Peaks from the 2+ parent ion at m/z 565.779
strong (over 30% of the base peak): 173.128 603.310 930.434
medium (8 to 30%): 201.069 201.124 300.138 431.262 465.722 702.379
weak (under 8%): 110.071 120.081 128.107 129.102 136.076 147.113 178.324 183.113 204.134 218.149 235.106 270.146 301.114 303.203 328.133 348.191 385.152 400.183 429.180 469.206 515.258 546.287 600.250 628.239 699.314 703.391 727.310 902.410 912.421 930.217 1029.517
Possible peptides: {"TVC(nem)VGDGAVGK": "99%"}
Modified residues: N-ethylmaleimide on C3 | Explained intensity: 89% | Bonds covered: 9 of 10 | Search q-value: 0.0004 | Neutral mass: 1129.543 Da
Peak labels:
m/z 129.102: y1-H2O
m/z 147.113: y1
m/z 173.128: a2
m/z 183.113: b2-H2O
m/z 201.124: b2
m/z 204.134: y2
m/z 300.138: internal-VC(nem)-CO
m/z 301.114: internal-GDGA
m/z 303.203: y3
m/z 328.133: internal-VC(nem)
m/z 385.152: internal-C(nem)VG
m/z 429.180: b3
m/z 431.262: y5
m/z 465.722: y9++
m/z 515.258: y10++
m/z 546.287: y6
m/z 603.310: y7
m/z 702.379: y8
m/z 912.421: y9-H2O
m/z 930.434: y9

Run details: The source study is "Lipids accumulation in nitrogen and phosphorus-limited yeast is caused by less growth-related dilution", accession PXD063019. Organisms in this study: Yarrowia lipolytica and Rhodotorula toruloides. The sample: strain: IFO0880; material: cells; method: label-free data-dependent acquisition, Orbitrap Fusion Lumos. Digestion was done with trypsin. Ion dissociation was performed by HCD.